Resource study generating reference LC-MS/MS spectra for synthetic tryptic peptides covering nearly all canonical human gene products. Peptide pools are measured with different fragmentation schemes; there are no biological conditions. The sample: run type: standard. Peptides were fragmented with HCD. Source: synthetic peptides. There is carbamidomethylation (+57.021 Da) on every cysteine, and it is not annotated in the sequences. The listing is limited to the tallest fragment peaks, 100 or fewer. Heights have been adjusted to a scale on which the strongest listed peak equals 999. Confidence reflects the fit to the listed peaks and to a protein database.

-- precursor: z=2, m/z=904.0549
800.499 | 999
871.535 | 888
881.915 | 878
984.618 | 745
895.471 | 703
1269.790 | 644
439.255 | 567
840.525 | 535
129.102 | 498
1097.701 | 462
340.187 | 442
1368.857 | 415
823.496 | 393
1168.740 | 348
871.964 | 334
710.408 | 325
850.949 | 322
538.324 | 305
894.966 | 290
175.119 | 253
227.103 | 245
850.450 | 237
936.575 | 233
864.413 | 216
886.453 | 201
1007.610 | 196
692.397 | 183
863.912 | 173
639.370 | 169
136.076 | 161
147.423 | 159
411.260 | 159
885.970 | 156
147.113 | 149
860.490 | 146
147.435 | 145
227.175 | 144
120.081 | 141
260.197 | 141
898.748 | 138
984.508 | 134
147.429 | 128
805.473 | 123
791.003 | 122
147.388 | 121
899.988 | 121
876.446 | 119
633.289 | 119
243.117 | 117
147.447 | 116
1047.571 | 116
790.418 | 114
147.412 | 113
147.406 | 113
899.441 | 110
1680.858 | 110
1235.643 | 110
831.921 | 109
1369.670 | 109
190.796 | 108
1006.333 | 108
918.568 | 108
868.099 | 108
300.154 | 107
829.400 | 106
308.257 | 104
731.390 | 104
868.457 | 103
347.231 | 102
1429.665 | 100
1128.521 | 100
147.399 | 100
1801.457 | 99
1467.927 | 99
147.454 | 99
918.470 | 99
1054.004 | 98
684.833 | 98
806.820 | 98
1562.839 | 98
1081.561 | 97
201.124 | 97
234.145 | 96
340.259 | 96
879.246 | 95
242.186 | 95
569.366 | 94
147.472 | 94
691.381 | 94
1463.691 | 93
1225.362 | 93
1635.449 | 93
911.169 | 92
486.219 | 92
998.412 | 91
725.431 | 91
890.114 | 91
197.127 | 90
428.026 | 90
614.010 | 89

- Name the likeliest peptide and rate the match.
  PELVVTALLAPSRLSLK
Probability: 99%
Runners-up: nothing close

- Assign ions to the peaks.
  800.499 [y(7)], 871.535 [y(8)], 984.618 [y(9)], 1269.790 [y(12)], 439.255 [b(4)], 129.102 [y(1)-H2O], 1097.701 [y(10)], 340.187 [b(3)], 1368.857 [y(13)], 823.496 [b(8)], 1168.740 [y(11)], 710.408 [b(7)], 538.324 [b(5)], 227.103 [b(2)], 936.575 [b(9)], 1007.610 [b(10)], 692.397 [b(7)-H2O], 639.370 [b(6)], 411.260 [a(4)], 147.113 [y(1)], 227.175 [int LL], 260.197 [y(2)], 791.003 [y(15)^2], 918.568 [b(9)-H2O], 347.231 [y(3)], 1467.927 [y(14)], 201.124 [int VT], 242.186 [y(2)-H2O]

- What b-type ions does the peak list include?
  b2, b3, b4, b5, b6, b7, b8, b9 and b10.

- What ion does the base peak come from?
  The peak at m/z 800.499 belongs to y(7), i.e. the last 7 residues (PSRLSLK), charge 1+.

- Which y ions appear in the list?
  y1, y2, y3, y7, y8, y9, y10, y11, y12, y13, y14 and y15.

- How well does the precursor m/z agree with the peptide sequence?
  The error is -1.5 ppm, given a calculated m/z of 904.0562.